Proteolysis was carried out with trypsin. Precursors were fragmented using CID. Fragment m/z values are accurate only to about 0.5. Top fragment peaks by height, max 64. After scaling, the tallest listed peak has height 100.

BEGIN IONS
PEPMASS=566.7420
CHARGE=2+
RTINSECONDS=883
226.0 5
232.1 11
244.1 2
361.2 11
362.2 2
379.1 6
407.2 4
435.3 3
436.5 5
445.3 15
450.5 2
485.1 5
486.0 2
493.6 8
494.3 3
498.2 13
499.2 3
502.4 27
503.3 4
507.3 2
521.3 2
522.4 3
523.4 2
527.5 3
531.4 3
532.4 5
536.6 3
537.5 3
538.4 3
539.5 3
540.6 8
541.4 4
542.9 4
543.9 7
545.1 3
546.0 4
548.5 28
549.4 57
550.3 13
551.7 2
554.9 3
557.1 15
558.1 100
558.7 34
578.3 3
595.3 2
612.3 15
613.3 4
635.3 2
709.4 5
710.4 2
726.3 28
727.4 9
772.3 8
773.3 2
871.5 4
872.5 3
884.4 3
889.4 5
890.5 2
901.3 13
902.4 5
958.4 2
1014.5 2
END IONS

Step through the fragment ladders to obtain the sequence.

Given a precursor m/z of 566.7420 and a charge of 2+, the neutral mass equals 1131.469 Da.

y series, C-terminal residue first, counted from water plus a proton (19.018):
y2 232.1: +213.1 = maybe G + R, or N + V; order not shown
y3 361.2: +129.1 = E
y4 498.2: +137.0 = H
y5 612.3: +114.1 = N
y6 726.3: +114.0 = N
y7 889.4: +163.1 = Y
From the last y ion to the intact peptide (MH+): 243.1 = maybe D + K/Q, or E + N, or G + W, or R + S; order not shown

b-ion ladder, read starting at the N-terminus, from a single proton (1.007):
b2 244.1: +243.1 = maybe D + K/Q, or E + N, or G + W, or R + S; order not shown
b3 407.2: +163.1 = Y
b4 521.3: +114.1 = N
b5 635.3: +114.0 = N
b6 772.3: +137.0 = H
b7 901.3: +129.0 = E
b8 958.4: +57.1 = G
Last b -> MH+ - H2O (whole peptide): 156.1 = R

These singly charged ions give only part of the sequence: <243.1>YNNHEGR.

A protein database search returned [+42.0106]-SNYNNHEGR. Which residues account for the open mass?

243.1 Da is [+42.0106]-SN, whose residues add up to 243.086.
Its calculated mass is 1131.469 Da, and the precursor gives 1131.469.

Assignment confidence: firm, 99%
Interpreted peaks:
226.0	b2-H2O
232.1	y2
244.1	b2
361.2	y3
362.2	y3 13C
379.1	a3
407.2	b3
445.3	y7++
498.2	y4
499.2	y4 13C
502.4	y8++
521.3	b4
558.1	prec-H2O++
558.7	prec-NH3++
595.3	y5-NH3
612.3	y5
613.3	y5 13C
635.3	b5
709.4	y6-NH3
710.4	y6-NH3 13C
726.3	y6
727.4	y6 13C
772.3	b6
773.3	b6 13C
884.4	b7-NH3
889.4	y7
890.5	y7 13C
901.3	b7
902.4	b7 13C
958.4	b8